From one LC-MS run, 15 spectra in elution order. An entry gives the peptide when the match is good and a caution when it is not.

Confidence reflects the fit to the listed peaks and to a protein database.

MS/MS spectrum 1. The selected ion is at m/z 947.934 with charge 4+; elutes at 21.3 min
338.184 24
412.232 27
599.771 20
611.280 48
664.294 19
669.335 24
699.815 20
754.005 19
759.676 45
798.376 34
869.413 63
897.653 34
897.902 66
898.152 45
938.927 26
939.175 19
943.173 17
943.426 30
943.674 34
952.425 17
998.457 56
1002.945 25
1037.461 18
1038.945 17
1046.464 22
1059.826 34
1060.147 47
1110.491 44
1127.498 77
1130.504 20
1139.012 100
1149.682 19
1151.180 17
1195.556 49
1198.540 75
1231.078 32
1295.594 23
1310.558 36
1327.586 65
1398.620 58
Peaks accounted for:
y3 412.232
y5 669.335
y6 798.376
y7 869.413
y8 998.457
y9 1127.498
y10 1198.540
y10(2+) 599.771
y11 1327.586
y11(2+) 664.294
y12 1398.620
y12(2+) 699.815
y29(3+) 1059.826
y33(4+) 897.653
b3 338.184
b6 611.280
b12 1310.558
b18(2+) 952.425
b19(2+) 1002.945
b20(2+) 1046.464
b21(2+) 1110.491
b22(2+) 1139.012
b22(3+) 759.676
b23(2+) 1195.556
b24(2+) 1231.078
b25(2+) 1295.594
b20-18(2+) 1037.461
b22-17(2+) 1130.504
parent-18(4+) 943.173
parent-17(4+) 943.426
y33(4+) isotope 897.902
y33(4+) 2nd isotope 898.152
parent-17(4+) isotope 943.674
Possible sequences:
1. LSHGSEPQDETEPRGPEGTSQGLAEAEEAEEQHQK picked at isotope +1 (99%)
Modifications: none; Bonds covered: 18 of 34; Protein: Lymphocyte specific protein 1 (LSP1, A0A9L0SA76); Stretches of unproven order: L1-S2, G4-E6, P7-E12, P13-G18, E31-Q32, H33-K35

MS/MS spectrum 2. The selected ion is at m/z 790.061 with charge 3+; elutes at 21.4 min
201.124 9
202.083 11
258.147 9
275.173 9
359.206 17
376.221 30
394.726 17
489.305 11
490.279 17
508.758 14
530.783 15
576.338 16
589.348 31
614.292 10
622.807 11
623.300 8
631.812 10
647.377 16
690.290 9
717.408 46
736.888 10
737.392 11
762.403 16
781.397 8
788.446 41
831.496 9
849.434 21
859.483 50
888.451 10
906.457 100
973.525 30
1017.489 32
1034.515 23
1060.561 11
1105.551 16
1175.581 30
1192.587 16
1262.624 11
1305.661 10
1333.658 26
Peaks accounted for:
y2 275.173
y3 376.221
y4 489.305
y5 576.338
y6 647.377
y7 762.403
y8 849.434
y9 906.457
y10 1034.515
y11 1105.551
y12 1192.587
b4 490.279
b5 589.348
b6 717.408
b6(2+) 359.206
b7 788.446
b7(2+) 394.726
b8 859.483
b9 973.525
b10 1060.561
b10(2+) 530.783
b11 1175.581
b12 1262.624
b12(2+) 631.812
b13 1333.658
y2-17 258.147
y9-18 888.451
y10-17 1017.489
y10-18(2+) 508.758
b12-18(2+) 622.807
b12-17(2+) 623.300
a13 1305.661
internal SL 201.124
internal NS 202.083
Possible sequences:
1. RGIYVQAANSDSAQGSDASLTQK picked at isotope +1 (99%)
Modifications: none; Bonds covered: 18 of 22; Protein: MHC class I antigen (Eqca-16, Q95480); Stretches of unproven order: R1-Y4, Q22-K23

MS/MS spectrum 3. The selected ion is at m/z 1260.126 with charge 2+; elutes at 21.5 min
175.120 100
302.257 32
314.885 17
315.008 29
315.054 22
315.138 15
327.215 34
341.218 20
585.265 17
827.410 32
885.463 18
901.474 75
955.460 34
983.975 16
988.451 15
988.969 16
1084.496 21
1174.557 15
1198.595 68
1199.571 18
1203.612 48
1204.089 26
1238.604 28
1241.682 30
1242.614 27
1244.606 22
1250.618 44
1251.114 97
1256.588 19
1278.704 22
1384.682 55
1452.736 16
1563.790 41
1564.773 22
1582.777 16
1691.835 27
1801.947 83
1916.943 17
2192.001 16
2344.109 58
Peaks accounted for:
y1 175.120
y7 827.410
y8 955.460
y9 1084.496
y21 2192.001
y22(2+) 1174.557
b3 327.215
b16 1563.790
b17 1691.835
b19 1916.943
b23 2344.109
y5-17 585.265
parent-18(2+) 1250.618
parent-17(2+) 1251.114
Possible sequences:
1. LGRPGPQSAGSPLSEEQPQPQSDR picked at isotope +1 (90%)
Modifications: none; Bonds covered: 7 of 23; Protein: Neutrophil cytosolic factor 1 (NCF1, A0A9L0QYV6); Stretches of unproven order: L1-G2, P4-E15, P18-Q19, P20-D23

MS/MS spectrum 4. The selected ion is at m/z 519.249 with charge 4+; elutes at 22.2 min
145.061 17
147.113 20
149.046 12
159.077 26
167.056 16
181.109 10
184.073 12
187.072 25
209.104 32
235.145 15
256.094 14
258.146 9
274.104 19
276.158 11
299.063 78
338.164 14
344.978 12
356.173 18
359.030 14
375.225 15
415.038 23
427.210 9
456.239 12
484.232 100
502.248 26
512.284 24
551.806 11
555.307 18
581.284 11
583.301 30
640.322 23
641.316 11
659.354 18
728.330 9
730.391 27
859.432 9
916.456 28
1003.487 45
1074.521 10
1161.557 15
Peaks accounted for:
y1 147.113
y2 276.158
y3 375.225
y4 512.284
y5 659.354
y6 730.391
y7 859.432
y8 916.456
y9 1003.487
y9(2+) 502.248
y10 1074.521
y11 1161.557
y11(2+) 581.284
b2 209.104
b3 356.173
b4 427.210
b5 484.232
b6 583.301
b7 640.322
y2-18 258.146
b3-18 338.164
a2 181.109
a5 456.239
a6 555.307
internal GS 145.061
internal SA 159.077
internal GE 187.072
internal SGE-18 256.094
internal SGE 274.104
Possible sequences:
1. HAFAGVGSGESASGEAFHVEK (99%)
Modifications: none; Bonds covered: 17 of 20; Protein: Alpha-2-HS-glycoprotein (AHSG, A0A5F5Q0V8); Stretches of unproven order: H1-A2, S8-E10

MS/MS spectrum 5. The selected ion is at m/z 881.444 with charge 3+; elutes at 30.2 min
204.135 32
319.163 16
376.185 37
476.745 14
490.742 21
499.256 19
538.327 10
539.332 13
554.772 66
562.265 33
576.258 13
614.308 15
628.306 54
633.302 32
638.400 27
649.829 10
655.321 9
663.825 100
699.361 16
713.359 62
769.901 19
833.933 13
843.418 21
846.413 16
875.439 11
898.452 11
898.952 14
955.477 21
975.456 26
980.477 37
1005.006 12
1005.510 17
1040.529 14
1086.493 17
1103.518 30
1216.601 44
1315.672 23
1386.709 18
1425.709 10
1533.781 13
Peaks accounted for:
y2 204.135
y3 319.163
y4 376.185
y5 562.265
y6 633.302
y8 846.413
y9 975.456
y10 1103.518
y11 1216.601
y12 1315.672
y13 1386.709
y14 1533.781
b5 576.258
b8 843.418
b9 980.477
b9(2+) 490.742
b10(2+) 554.772
b11(2+) 628.306
b12(2+) 663.825
b13 1425.709
b13(2+) 713.359
b14(2+) 769.901
b15(2+) 833.933
b16(2+) 898.452
b17(2+) 955.477
b18(2+) 1005.006
b19(2+) 1040.529
y10-17 1086.493
y12-17(2+) 649.829
parent-17(3+) 875.439
b16(2+) isotope 898.952
b18(2+) isotope 1005.510
Possible sequences:
1. TC(cam)GTRPGLHQFAVLQENVAWGN(deam)GK picked at isotope +1 (90%)
Modifications: carbamidomethylation on C2 and deamidation on N22; Bonds covered: 16 of 23; Protein: Fc gamma binding protein (FCGBP, A0A3Q2I7S8); Stretches of unproven order: T1-R5, P6-L8, G23-K24

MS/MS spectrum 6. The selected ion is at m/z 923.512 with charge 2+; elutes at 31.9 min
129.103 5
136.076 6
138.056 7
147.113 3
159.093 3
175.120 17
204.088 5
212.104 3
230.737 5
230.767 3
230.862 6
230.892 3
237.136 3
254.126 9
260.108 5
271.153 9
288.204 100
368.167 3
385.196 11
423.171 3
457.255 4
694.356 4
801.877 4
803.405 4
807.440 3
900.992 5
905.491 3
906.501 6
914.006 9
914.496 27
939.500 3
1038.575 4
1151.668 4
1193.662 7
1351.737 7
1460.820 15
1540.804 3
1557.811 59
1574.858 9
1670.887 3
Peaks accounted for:
y1 175.120
y2 288.204
y6 694.356
y7 807.440
y8 906.501
y11 1193.662
y14 1460.820
y15 1574.858
b2 271.153
b3 385.196
b9 939.500
b10 1038.575
b11 1151.668
b15 1557.811
b16 1670.887
b2-17 254.126
b3-17 368.167
parent-18(2+) 914.006
parent-17(2+) 914.496
internal NP 212.104
Imm-Y 136.076
Possible sequences:
1. NRNPGISTVVLGAYDLR picked at isotope +1 (99%)
Modifications: none; Bonds covered: 8 of 16; Protein: Azurocidin (AZU1, A0A3Q2HZX9); Stretches of unproven order: N1-R2, P4-I6, S7-V9, G12-D15

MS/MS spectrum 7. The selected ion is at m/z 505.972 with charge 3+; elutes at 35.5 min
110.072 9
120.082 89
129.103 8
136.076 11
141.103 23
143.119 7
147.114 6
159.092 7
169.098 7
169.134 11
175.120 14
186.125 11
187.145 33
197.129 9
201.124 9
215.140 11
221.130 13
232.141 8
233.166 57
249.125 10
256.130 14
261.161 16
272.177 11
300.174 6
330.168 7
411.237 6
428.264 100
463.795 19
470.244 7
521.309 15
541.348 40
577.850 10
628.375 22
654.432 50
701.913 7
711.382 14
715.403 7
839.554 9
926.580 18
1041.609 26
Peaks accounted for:
y1 175.120
y2 232.141
y4 428.264
y5 541.348
y6 654.432
y7 839.554
y8 926.580
y8(2+) 463.795
y9 1041.609
y9(2+) 521.309
y10(2+) 577.850
y11(2+) 628.375
y12(2+) 701.913
b2 261.161
y4-17 411.237
a2 233.166
internal PV-28 169.134
internal TL-28 187.145
internal PV 197.129
internal TL 215.140
internal FT-28 221.130
internal FT 249.125
internal TLD 330.168
Imm-F 120.082
Possible sequences:
1. IFTLDSK(cam)LLPVGR (90%)
Modifications: carbamidomethylation on K7; Bonds covered: 11 of 12; Protein: Complement C3 (C3, A0A9L0RG95); Stretches of unproven order: P10-V11

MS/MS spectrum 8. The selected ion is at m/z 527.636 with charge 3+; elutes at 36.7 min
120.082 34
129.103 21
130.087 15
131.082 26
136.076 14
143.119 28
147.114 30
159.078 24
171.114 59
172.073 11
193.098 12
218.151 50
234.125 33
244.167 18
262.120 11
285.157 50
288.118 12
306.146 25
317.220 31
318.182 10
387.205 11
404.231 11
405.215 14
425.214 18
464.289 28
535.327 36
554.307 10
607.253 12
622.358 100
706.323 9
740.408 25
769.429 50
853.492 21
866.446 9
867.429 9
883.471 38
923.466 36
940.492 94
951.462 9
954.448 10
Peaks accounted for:
y4 554.307
y6 740.408
y7 853.492
b2 159.078
b3 288.118
y5-18(2+) 318.182
a2 131.082
Possible sequences:
1. SAELAAALLSVHLER picked at isotope +1 (80%)
2. something else (20%)

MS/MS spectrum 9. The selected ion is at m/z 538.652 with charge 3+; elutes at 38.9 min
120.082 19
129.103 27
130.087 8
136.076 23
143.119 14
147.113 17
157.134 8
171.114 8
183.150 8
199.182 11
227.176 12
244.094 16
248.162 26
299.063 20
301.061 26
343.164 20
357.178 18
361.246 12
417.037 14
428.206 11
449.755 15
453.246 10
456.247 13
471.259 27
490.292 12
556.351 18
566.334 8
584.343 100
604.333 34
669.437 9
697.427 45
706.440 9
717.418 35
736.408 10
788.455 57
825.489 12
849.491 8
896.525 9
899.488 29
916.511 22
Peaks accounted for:
y1 147.113
y2 248.162
y3 361.246
y4 490.292
y5 604.333
y6 717.418
y7 788.455
y8 916.511
b5 471.259
b6 584.343
b7 697.427
b8 825.489
b9 896.525
y1-18 129.103
y1-17 130.087
y8-17 899.488
y8-18(2+) 449.755
b5-18 453.246
b6-18 566.334
a6 556.351
a7 669.437
internal LG-28 143.119
internal LG 171.114
internal LL-28 199.182
internal LL 227.176
internal NE 244.094
internal LGGD 343.164
internal LNE 357.178
Possible sequences:
1. KLGGDLLQALNEITK picked at isotope +1 (99%)
Modifications: none; Bonds covered: 10 of 14; Protein: Integrin beta (ITGB2, A0A5F5PT22); Stretches of unproven order: K1-D5

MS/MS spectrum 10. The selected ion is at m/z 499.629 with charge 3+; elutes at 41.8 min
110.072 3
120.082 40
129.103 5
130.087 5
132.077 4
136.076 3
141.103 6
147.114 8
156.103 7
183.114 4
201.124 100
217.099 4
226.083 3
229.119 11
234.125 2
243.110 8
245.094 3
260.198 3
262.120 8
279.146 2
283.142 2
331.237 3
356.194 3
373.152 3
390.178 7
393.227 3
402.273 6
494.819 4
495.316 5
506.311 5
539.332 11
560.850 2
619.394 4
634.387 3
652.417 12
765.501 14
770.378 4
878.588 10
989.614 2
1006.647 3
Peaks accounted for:
y1 147.114
y2 260.198
y3 331.237
y4 402.273
y5 539.332
y6 652.417
y7 765.501
y8 878.588
y9 1006.647
y10(2+) 560.850
y11(2+) 634.387
b2 229.119
y1-18 129.103
y1-17 130.087
y9-17 989.614
y9-17(2+) 495.316
a2 201.124
internal FN-28 234.125
internal NQ 243.110
internal FN 262.120
internal NQL 356.194
internal FNQ 390.178
internal IHAA 393.227
Imm-H 110.072
Imm-F 120.082
Possible sequences:
1. DIFNQLLIHAALK picked at isotope +1 (99%)
Modifications: none; Bonds covered: 11 of 12; Protein: Tetratricopeptide repeat protein 38 (TTC38, A0A9L0TIW2); Stretches of unproven order: D1-I2

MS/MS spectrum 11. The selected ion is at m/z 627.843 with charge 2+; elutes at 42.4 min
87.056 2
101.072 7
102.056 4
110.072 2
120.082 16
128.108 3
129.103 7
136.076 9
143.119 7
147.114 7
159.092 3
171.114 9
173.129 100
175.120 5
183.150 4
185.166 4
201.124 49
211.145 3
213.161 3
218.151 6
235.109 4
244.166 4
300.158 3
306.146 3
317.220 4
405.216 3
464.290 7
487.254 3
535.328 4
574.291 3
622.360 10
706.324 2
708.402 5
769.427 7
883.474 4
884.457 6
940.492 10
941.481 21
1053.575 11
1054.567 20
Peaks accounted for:
y1 147.114
y2 218.151
y3 317.220
y4 464.290
y5 535.328
y6 622.360
y7 769.427
y8 884.457
y9 941.481
y10 1054.567
b2 201.124
y1-18 129.103
a2 173.129
internal LG-28 143.119
internal LG 171.114
internal VL-28 185.166
internal VL 213.161
internal FS 235.109
internal FSA 306.146
internal SAFV 405.216
Imm-F 120.082
Possible sequences:
1. TVLGN(deam)FSAFVAK (98%)
Modifications: deamidation on N5; Bonds covered: 10 of 11; Protein: Albumin (ALB, P35747); Stretches of unproven order: T1-V2

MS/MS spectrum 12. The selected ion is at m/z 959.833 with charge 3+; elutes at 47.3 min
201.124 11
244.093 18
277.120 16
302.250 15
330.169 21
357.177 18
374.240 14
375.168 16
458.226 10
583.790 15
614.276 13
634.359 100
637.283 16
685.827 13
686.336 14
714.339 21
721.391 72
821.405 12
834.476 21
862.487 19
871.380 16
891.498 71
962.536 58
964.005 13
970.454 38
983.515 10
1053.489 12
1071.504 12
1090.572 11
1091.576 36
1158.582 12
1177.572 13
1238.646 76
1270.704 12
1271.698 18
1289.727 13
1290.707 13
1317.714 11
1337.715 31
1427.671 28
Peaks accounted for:
y3 374.240
y5 634.359
y6 721.391
y7 834.476
y8 891.498
y9 962.536
y10 1091.576
y11 1238.646
y12 1337.715
b6 614.276
b9 871.380
b10 970.454
b11 1071.504
b15 1427.671
b11-18 1053.489
internal VT 201.124
internal NE 244.093
internal FE 277.120
internal TLD 330.169
internal ADAV 357.177
internal PYN 375.168
Possible sequences:
1. AIADNEADAVTLDAGLVFEAGLSPYNLK (99%)
Modifications: none; Bonds covered: 14 of 27; Protein: Serotransferrin (TF, P27425); Stretches of unproven order: A1-E6, A7-A9, L12-G15, P24-Y25, N26-K28

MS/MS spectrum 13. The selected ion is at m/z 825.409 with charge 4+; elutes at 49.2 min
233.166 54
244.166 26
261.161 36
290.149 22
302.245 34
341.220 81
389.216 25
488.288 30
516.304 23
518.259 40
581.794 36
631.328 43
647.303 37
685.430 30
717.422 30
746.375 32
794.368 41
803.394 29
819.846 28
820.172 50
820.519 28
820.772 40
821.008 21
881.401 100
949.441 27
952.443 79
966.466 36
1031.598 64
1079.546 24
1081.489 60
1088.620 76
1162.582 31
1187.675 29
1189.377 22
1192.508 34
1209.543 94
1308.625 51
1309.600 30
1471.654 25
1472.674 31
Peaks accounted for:
y2 290.149
y3 389.216
y4 518.259
y5 647.303
y6 794.368
y7 881.401
y8 952.443
y9 1081.489
y10 1209.543
y11 1308.625
y12 1471.654
b2 261.161
b6 746.375
b7 803.394
b8 966.466
b9 1079.546
y10-17 1192.508
b8-17 949.441
b10-18 1162.582
a2 233.166
Possible sequences:
1. FIEENIGYITVIAFSQYVQEASFEEVDR picked at isotope +2 (85%)
2. FIEENIGYITVIAFSQ(deam)YVQEASFEEVDR picked at isotope +1 (10%)
The extra dalton could be deamidation or an isotope peak.
Modifications: none; Bonds covered: 16 of 27; Protein: Afamin (AFM, F7B3I5); Stretches of unproven order: F1-I2, E3-I6, T10-Q16, D27-R28

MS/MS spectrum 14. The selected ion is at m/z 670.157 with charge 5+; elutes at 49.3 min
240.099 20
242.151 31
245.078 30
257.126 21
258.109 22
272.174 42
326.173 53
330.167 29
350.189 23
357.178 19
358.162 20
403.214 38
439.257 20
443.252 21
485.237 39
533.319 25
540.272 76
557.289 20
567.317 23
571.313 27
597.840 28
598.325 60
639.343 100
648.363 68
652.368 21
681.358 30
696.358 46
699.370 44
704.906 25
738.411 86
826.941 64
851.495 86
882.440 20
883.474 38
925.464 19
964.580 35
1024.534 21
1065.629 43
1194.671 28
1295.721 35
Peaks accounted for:
y2 272.174
y3 403.214
y4 540.272
y5 639.343
y6 738.411
y7 851.495
y8 964.580
y9 1065.629
y9(2+) 533.319
y10 1194.671
y10(2+) 597.840
y11 1295.721
y11(2+) 648.363
y12(2+) 704.906
y14(2+) 826.941
b3 357.178
b4 485.237
b5 598.325
b6 699.370
b8 925.464
b9 1024.534
b6-18 681.358
internal EQ-18 240.099
internal QL 242.151
internal DE 245.078
internal QQ 257.126
internal EQ 258.109
internal PEV 326.173
internal LDE 358.162
internal PEVL 439.257
internal PEVLQ 567.317
internal PEVLQE 696.358
Possible sequences:
1. VEQQLTPEVLQEWLDELTETLLVVHMPR picked at isotope +1 (95%)
2. VEQQLTPEVLQ(deam)EWLDELTETLLVVHMPR (5%)
The extra dalton could be deamidation or an isotope peak.
Modifications: none; Bonds covered: 18 of 27; Protein: Antithrombin-III (SERPINC1, A0A9L0S3J2); Stretches of unproven order: V1-Q3, P7-E8, L10-L14, D15-E16, P27-R28

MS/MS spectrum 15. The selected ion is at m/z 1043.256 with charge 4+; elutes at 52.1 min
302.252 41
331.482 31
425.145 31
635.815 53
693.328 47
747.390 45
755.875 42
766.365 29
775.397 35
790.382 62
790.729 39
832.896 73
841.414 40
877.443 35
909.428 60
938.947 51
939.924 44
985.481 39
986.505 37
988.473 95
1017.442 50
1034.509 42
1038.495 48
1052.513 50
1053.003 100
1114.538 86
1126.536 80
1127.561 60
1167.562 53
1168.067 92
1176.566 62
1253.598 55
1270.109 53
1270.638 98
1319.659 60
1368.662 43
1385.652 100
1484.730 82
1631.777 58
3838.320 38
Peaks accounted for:
y7 747.390
y9 985.481
y10 1114.538
y12 1270.638
y12(2+) 635.815
y13 1385.652
y13(2+) 693.328
y14 1484.730
y15 1631.777
y16(2+) 909.428
b10 1127.561
b14(2+) 775.397
b15(2+) 832.896
b17(2+) 938.947
b18(2+) 988.473
b19(2+) 1052.513
b21(2+) 1176.566
y12-17 1253.598
b21-18(2+) 1167.562
b21-17(2+) 1168.067
parent-18(4+) 1038.495
Possible sequences:
1. KPEVTC(cam)VVVDLGHDDPDVQFTWFVDGVETHTATTEPK picked at isotope +1 (75%)
2. KPEVTC(cam)VVVDLGHDDPDVQ(deam)FTWFVDGVETHTATTEPK (15%)
The extra dalton could be deamidation or an isotope peak.
Protein: Immunoglobulin heavy constant mu (IGHM, H9GZQ9)

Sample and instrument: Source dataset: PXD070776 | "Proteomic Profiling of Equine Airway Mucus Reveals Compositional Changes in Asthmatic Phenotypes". The sample was prepared from Equus caballus. The study asks how the protein composition of airway mucus changes in equine asthma. Mucus was isolated from bronchoalveolar lavage fluid of healthy horses and of horses with mild to moderate or severe asthma, mostly in technical triplicate, and quantified by label-free proteomics. Experimental condition: material: airway mucus from bronchoalveolar lavage fluid; extract: Alcian Blue precipitated mucus pellet, FASP tryptic digest. Digestion of the proteins employed trypsin. Run on Q Exactive HF, fragmented with HCD.